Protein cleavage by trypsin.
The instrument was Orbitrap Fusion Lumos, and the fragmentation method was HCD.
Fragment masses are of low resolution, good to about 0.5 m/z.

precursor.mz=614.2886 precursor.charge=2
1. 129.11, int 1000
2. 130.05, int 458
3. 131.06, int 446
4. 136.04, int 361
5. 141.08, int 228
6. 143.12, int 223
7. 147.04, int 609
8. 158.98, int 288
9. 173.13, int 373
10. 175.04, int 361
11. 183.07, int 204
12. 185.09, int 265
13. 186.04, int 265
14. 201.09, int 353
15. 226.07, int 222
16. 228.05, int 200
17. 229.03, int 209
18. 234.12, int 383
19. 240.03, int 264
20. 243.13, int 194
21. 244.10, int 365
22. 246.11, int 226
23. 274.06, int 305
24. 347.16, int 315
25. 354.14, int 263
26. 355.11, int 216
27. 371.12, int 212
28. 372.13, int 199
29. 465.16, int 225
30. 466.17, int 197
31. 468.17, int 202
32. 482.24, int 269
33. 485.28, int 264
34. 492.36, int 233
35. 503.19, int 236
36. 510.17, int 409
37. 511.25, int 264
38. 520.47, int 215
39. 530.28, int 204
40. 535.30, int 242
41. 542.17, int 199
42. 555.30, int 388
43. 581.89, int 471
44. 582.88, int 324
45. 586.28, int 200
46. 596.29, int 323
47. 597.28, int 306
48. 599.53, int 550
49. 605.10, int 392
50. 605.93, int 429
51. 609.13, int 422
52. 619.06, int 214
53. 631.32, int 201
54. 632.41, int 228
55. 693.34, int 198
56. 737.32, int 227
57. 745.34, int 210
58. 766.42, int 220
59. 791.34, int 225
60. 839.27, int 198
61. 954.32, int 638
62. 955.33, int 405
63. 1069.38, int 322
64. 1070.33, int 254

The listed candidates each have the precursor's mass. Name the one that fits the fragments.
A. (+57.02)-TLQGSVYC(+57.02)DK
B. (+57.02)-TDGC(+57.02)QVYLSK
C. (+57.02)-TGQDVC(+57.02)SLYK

Candidate B. b and y ion matches: 4 for A, 12 for B and 5 for C.

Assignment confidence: 85%
Annotated peaks: 129.11 y1-H2O | 136.04 imm. Y | 147.04 y1 | 158.98 b1 | 234.12 y2 | 246.11 a2 | 274.06 b2 | 347.16 y3 | 510.17 y4 | 535.30 y9++ | 605.10 precursor-H2O++ | 609.13 y5 | 619.06 b5 | 737.32 y6 | 954.32 y8 | 955.33 y8 13C | 1069.38 y9 | 1070.33 y9 13C